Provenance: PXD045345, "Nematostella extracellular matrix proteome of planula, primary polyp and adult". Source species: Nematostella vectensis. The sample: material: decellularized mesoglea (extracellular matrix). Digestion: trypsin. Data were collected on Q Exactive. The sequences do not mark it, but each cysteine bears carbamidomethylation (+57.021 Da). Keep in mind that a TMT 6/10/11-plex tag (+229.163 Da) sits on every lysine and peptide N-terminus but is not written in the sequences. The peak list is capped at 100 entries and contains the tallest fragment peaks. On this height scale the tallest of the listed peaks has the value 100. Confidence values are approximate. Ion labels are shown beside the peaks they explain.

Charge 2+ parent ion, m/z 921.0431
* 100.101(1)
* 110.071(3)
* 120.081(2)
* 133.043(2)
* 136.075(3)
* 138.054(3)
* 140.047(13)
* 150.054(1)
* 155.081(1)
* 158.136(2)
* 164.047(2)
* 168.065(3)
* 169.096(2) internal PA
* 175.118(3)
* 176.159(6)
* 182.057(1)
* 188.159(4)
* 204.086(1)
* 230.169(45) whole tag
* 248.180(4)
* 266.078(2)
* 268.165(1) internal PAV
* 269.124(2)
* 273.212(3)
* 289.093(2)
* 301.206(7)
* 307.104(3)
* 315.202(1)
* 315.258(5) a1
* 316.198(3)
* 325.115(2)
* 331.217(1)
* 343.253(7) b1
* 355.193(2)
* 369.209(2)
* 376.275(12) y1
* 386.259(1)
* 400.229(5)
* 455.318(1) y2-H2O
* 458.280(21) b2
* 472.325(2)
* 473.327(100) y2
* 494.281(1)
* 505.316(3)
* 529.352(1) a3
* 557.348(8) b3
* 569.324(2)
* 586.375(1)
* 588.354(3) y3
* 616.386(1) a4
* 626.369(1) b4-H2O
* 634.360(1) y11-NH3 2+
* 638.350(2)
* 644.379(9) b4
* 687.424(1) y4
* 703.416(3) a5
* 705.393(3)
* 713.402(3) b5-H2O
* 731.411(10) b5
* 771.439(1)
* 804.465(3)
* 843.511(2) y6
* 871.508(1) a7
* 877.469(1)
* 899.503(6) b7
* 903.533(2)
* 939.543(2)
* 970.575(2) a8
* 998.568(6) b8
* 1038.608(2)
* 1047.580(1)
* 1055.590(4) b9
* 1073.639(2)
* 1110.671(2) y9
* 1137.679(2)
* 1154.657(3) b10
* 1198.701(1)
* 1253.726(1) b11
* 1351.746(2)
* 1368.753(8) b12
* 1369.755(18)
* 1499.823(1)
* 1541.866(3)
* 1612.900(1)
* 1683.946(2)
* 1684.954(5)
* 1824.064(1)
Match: IDVSSPAVGVVDPK 99%
Modified residues: only the fixed ones; Chemical formula: C77[13C]8H143N17[15N]2O25; Theoretical neutral mass: 1840.0712 Da; Precursor error: +0.3 ppm; Order taken from the database: P6-A7